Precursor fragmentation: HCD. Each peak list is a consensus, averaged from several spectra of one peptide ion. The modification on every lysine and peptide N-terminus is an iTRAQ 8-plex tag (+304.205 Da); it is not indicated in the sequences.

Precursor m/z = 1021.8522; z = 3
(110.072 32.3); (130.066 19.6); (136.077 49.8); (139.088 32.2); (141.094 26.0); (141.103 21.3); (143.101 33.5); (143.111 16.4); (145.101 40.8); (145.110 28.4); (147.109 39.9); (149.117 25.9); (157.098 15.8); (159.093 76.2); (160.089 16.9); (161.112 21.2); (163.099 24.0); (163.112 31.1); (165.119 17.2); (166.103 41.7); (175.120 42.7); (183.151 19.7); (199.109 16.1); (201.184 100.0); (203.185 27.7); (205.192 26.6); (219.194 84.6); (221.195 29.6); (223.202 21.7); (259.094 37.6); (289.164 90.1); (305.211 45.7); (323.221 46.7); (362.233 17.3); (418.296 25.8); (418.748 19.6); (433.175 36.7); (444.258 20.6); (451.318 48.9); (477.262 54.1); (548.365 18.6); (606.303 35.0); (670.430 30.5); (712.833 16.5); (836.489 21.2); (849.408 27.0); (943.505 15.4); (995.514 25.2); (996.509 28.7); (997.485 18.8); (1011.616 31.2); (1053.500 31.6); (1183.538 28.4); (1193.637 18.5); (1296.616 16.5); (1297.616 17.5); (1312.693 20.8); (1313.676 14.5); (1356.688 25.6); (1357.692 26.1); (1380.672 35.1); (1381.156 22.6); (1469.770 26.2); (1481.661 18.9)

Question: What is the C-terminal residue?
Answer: Arginine (R)

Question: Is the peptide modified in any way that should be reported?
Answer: None.

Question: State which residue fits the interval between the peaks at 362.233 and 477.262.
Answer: The residue matching the gap of 115.029 is aspartate (D), residue mass 115.027.

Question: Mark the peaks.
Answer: 136.08 immonium Y, 159.09 immonium W, 175.12 y1, 289.16 y2, 305.21 intact tag, 362.23 b1, 418.75 y4++, 477.26 b2, 606.30 b3, 836.49 y4, 849.41 b5, 1053.50 b7, 1193.64 y7, 1356.69 y8, 1357.69 y8 isotope, 1469.77 y9, 1481.66 b11

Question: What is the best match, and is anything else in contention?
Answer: GDEWGFGWNAGILYELDKDNR [confident]

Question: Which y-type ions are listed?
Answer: y1, y2, y4, y7, y8 and y9.

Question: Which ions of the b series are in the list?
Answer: b1, b2, b3, b5, b7 and b11.

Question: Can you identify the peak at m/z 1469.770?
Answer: mz=1469.770; ion=y9; description=the last 9 residues (LYELDKDNR), charge 1+